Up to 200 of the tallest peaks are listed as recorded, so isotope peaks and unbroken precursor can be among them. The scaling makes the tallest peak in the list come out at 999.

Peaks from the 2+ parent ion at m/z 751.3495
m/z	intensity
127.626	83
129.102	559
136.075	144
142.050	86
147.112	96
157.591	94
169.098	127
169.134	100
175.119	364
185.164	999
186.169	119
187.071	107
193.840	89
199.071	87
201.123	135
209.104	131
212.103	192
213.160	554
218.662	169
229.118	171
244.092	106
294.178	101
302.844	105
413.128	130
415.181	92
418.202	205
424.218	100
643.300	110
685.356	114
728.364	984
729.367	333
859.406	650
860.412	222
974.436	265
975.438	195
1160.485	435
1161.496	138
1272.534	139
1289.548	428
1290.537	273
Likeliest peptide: IVEGEDMPNVNER
How sure: 99%
Close rivals: none
Molecular formula: C61H100N18O24S | Calculated monoisotopic mass: 1500.6879 Da | Precursor mass error: -2.3 ppm | Explained intensity: 73% | Measured neutral mass: 1500.684 Da | Order not shown by the fragments: I1-V2, G4-E5, P8-V10, N11-E12
Ions assigned: {"175.119": "y1", "185.164": "a2", "186.169": "a2 isotope", "187.071": "int EG", "201.123": "int VE-CO", "212.103": "int PN", "213.160": "b2", "229.118": "int VE", "244.092": "int NE", "415.181": "int VEGE", "418.202": "y3", "643.300": "b6", "728.364": "y6", "729.367": "y6 isotope", "859.406": "y7", "860.412": "y7 isotope", "974.436": "y8", "975.438": "y8 isotope", "1160.485": "y10", "1161.496": "y10 isotope", "1272.534": "y11-NH3", "1289.548": "y11"}

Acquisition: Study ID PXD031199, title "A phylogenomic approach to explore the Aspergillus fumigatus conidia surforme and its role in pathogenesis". Digestion was done with trypsin. For these measurements the instrument was Q Exactive HF.